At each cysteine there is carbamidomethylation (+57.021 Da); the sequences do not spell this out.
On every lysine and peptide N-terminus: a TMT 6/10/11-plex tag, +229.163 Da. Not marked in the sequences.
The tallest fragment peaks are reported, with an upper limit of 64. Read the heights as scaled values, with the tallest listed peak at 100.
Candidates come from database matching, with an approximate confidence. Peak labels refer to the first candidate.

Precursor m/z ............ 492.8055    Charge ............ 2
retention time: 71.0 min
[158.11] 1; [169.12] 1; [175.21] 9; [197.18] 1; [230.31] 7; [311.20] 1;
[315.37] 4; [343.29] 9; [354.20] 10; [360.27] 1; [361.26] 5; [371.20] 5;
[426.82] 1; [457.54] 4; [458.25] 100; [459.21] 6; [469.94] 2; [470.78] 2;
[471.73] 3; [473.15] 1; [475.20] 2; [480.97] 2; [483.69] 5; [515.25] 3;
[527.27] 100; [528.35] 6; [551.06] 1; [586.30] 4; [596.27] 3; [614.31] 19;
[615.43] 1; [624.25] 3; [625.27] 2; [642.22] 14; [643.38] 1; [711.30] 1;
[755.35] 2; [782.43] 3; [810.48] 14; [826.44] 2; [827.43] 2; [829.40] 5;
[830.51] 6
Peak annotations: 175.21 y1 +R | 371.20 y3 +PV | 527.27 y5 +GV | 642.22 y6 +N(deam) | 343.29 b1 +L | 458.25 b2 +N(deam) | 515.25 b3 +G | 614.31 b4 +V | 810.48 b6 +PV | 354.20 y3-NH3 | 624.25 y6-H2O | 596.27 b4-H2O | 315.37 a1 | 586.30 a4 | 782.43 a6 | 483.69 precursor-H2O²⁺ | 459.21 b2 13C | 528.35 y5 13C | 615.43 b4 13C | 643.38 y6 13C
Sequences that fit:
- LN(deam)GVPVR - secure, 98%
PTMs: deamidation on N2
Formula: C41[13C]4H78N11[15N]O12
Monoisotopic mass: 983.5967 Da
Mass error: -0.2 ppm
Explained intensity: 85%
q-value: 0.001
Measured neutral mass: 983.596 Da

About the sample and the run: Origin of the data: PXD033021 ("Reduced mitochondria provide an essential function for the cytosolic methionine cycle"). The sample is from Paratrimastix pyriformis. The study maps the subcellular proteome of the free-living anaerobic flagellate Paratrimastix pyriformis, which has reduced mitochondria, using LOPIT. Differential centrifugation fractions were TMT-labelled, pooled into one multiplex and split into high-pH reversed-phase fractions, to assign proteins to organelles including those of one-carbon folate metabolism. Recorded for this sample: material: cells; tmt channels: differential centrifugation subcellular fractions (LOPIT). enzyme=trypsin. Fragmentation was carried out by CID, with Orbitrap Fusion as the instrument. Fragment tolerance: 0.5 m/z.